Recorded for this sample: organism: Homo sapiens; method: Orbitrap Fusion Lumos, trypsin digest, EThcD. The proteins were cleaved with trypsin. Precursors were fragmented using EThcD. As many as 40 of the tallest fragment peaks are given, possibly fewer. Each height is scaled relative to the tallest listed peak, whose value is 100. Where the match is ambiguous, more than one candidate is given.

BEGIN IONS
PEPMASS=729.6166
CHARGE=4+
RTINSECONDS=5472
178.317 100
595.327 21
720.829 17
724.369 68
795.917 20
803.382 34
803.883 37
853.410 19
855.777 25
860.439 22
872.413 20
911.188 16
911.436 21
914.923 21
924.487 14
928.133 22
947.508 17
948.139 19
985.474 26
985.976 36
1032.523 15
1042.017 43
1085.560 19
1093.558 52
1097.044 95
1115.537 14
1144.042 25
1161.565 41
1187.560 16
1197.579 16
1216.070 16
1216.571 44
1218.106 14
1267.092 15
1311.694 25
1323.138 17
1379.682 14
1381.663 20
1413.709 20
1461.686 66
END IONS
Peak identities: {"947.508": "z9", "1311.694": "z12", "795.917": "z15^2", "860.439": "z16^2", "924.487": "z17^2", "1032.523": "z19^2", "1097.044": "z20^2", "1161.565": "z21^2", "1218.106": "z22^2", "948.139": "z25^3", "595.327": "c5", "724.369": "c6", "853.410": "c7", "1197.579": "c10", "803.382": "c14^2", "985.474": "c17^2", "1042.017": "c18^2", "1115.537": "c19^2", "1144.042": "c20^2", "1187.560": "c21^2", "1216.070": "c22^2", "1323.138": "c24^2", "1379.682": "c25^2", "803.883": "c14^2 iso1", "985.976": "c17^2 iso1", "1216.571": "c22^2 iso1"}
Proposed peptides: {"GMYLLEEDTKEAAHHVQLM[+15.9949]GSGTILR": "very high"}
Mods: oxidation on M19 | Chemical formula: C125H203N35O41S2 | Error: +1.9 ppm | Explained intensity: 63% | Observed mass: 2914.437 Da | Residues whose order the peaks leave open: M2-L4, D8-T9, A12-H14, H15-Q17, T23-I24